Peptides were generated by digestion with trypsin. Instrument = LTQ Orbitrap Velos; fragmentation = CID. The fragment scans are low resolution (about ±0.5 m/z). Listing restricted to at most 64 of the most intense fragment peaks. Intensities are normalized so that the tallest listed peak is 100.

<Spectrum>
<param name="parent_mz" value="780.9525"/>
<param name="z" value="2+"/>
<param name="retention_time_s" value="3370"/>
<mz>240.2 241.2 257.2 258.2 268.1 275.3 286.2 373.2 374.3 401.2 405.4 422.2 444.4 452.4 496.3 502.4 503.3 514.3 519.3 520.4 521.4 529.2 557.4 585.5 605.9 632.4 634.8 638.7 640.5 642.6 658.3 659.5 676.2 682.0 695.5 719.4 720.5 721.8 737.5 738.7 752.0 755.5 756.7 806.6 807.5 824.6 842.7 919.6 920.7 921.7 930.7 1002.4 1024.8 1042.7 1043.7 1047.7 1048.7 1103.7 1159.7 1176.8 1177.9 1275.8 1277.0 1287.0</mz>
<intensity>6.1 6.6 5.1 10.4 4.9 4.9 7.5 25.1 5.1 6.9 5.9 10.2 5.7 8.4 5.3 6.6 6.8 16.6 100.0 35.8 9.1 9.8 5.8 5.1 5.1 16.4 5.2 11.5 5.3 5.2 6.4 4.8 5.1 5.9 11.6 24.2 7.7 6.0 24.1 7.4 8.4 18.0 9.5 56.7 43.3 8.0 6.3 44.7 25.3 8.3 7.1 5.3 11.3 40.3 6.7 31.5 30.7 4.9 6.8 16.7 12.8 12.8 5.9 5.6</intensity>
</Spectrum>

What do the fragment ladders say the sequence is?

The precursor, m/z 780.9525 with charge state 2+, has neutral mass 1559.890 Da.

For the y series, read from the C-terminus and start from water plus a proton (19.018):
y2 275.3: +256.3 = possibly K/Q + K/Q
y3 422.2: +146.9 = F
y4 519.3: +97.1 = P
y5 632.4: +113.1 = L/I
y6 719.4: +87.0 = S
y7 806.6: +87.2 = S
y8 919.6: +113.0 = L/I
y9 1047.7: +128.1 = K/Q
y10 1176.8: +129.1 = E
y11 1275.8: +99.0 = V
What remains between the final y ion and the whole peptide (MH+)? 285.1 = maybe E + R, or V + W; order not shown

From a start of one proton (1.007), the b ions read from the N-terminal end:
b(n) 286.2: +285.2 = maybe E + R, or V + W; order not shown
b(n) 514.3: +228.1 = maybe D + L/I, or E + V, or M + P, or N + N; order not shown
b(n) 642.6: +128.3 = K/Q
b(n) 755.5: +112.9 = L/I
b(n) 1042.7: +287.2 = maybe M + R, or T + W; order not shown

Reading, N- to C-terminus: [285.2]VE(K/Q)LSSLPF[256.3] (unresolved stretches are given as masses). Each L may be isoleucine.

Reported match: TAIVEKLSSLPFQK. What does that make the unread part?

TAI accounts for the 285.2 gap (calc. 285.169).
QK accounts for the 256.3 gap (calc. 256.154).
The whole peptide comes to 1559.892 Da, against 1559.890 measured.

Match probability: 99%
Fragment matches:
275.3,y2
422.2,y3
519.3,y4
632.4,y5
719.4,y6
806.6,y7
919.6,y8
1047.7,y9
1176.8,y10
1275.8,y11
638.7,y11^2
286.2,b3
514.3,b5
642.6,b6
755.5,b7
1042.7,b10
257.2,y2-H2O
502.4,y4-NH3
1159.7,y10-NH3
268.1,b3-H2O
496.3,b5-H2O
737.5,b7-H2O
824.6,b8-H2O
1024.8,b10-H2O
258.2,a3 or y2-NH3
520.4,y4 iso1
720.5,y6 iso1
738.7,b7-H2O iso1
756.7,b7 iso1
920.7,y8 iso1
1043.7,b10 iso1
1177.9,y10 iso1
1277.0,y11 iso1